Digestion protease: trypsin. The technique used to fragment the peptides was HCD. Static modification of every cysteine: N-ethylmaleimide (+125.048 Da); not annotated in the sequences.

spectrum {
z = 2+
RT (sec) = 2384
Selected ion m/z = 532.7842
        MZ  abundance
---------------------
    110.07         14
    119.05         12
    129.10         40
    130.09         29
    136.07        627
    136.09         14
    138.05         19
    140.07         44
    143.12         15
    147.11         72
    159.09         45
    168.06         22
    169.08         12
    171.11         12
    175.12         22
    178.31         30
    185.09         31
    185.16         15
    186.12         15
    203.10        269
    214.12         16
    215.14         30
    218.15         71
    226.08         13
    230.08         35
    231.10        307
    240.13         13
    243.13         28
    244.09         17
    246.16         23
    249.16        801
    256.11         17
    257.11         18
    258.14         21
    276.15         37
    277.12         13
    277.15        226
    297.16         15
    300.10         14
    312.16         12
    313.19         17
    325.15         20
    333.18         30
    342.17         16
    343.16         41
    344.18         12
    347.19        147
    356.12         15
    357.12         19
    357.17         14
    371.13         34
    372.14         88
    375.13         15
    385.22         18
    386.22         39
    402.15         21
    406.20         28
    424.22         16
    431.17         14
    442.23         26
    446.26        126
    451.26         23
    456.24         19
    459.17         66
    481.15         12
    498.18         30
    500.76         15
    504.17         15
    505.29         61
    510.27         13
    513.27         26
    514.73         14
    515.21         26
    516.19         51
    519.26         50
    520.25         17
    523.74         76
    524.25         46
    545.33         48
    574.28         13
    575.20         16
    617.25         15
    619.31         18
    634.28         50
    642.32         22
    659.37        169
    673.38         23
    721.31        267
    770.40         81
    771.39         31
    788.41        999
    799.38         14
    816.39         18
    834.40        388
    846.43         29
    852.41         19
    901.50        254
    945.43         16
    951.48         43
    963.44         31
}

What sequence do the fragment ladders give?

The precursor at m/z 532.7842, charge 2+, has a neutral mass of 1063.554 Da.

y ladder, starting at 19.018 for water plus a proton, read from the C-terminus:
y1 147.11: +128.09 = K
y2 276.15: +129.04 = E
y3 347.19: +71.04 = A
y4 446.26: +99.07 = V
y5 545.33: +99.07 = V
y6 659.37: +114.04 = N
y7 788.41: +129.04 = E
y8 901.50: +113.09 = L/I
From the last y ion up to MH+: 163.06 = Y

b ladder, starting at 1.007 for a proton, read from the N-terminus:
b2 277.15: +276.14 = a gap, perhaps L/I + Y
b3 406.20: +129.05 = E
b5 619.31: +213.11 = a gap, perhaps G + R, or N + V

The peptide matched here is YLENVVAEK; its mass is calculated as 1063.555 Da. The mass differences alone cannot distinguish L from I.

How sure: 99%
Marked peaks: 129.10 -> y1-H2O; 130.09 -> y1-NH3; 136.07 -> imm. Y; 143.12 -> internal-VA-CO; 147.11 -> y1; 171.11 -> internal-VA; 186.12 -> internal-NV-CO; 214.12 -> internal-NV; 215.14 -> internal-LE-CO; 226.08 -> internal-EN-H2O; 243.13 -> internal-LE; 244.09 -> internal-EN; 249.16 -> a2; 258.14 -> y2-H2O; 276.15 -> y2; 277.15 -> b2; 313.19 -> internal-NVV; 325.15 -> internal-ENV-H2O; 343.16 -> internal-ENV; 347.19 -> y3; 406.20 -> b3; 442.23 -> internal-ENVV; 446.26 -> y4; 451.26 -> y8++; 456.24 -> internal-LENV; 545.33 -> y5; 619.31 -> b5; 659.37 -> y6; 770.40 -> y7-H2O; 771.39 -> b7-H2O; 788.41 -> y7; 901.50 -> y8